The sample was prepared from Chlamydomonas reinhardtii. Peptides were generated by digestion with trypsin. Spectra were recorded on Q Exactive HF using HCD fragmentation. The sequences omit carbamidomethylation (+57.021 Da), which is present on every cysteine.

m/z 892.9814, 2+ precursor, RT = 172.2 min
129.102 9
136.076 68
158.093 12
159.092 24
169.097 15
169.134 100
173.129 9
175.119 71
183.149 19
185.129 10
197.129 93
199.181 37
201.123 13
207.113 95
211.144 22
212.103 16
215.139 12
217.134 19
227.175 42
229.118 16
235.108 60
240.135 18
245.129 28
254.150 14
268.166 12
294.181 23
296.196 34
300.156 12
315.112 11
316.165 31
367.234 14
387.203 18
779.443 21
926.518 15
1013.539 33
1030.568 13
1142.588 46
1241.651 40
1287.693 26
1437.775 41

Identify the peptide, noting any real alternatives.
  AYLPVVESFGFTSVLR [very strong, 99%]

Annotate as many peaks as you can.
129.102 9 unassigned
136.076 68 imm Y
158.093 12 y1-NH3
159.092 24 unassigned
169.097 15 unassigned
169.134 100 internal PV-CO
173.129 9 unassigned
175.119 71 y1
183.149 19 internal LP-CO
185.129 10 unassigned
197.129 93 internal PV
199.181 37 unassigned
201.123 13 internal VE-CO
207.113 95 a2
211.144 22 internal LP
212.103 16 unassigned
215.139 12 unassigned
217.134 19 unassigned
227.175 42 unassigned
229.118 16 internal VE
235.108 60 b2
240.135 18 unassigned
245.129 28 unassigned
254.150 14 unassigned
268.166 12 unassigned
294.181 23 unassigned
296.196 34 internal PVV
300.156 12 unassigned
315.112 11 unassigned
316.165 31 unassigned
367.234 14 unassigned
387.203 18 unassigned
779.443 21 y7
926.518 15 y8
1013.539 33 y9
1030.568 13 unassigned
1142.588 46 y10
1241.651 40 y11
1287.693 26 unassigned
1437.775 41 y13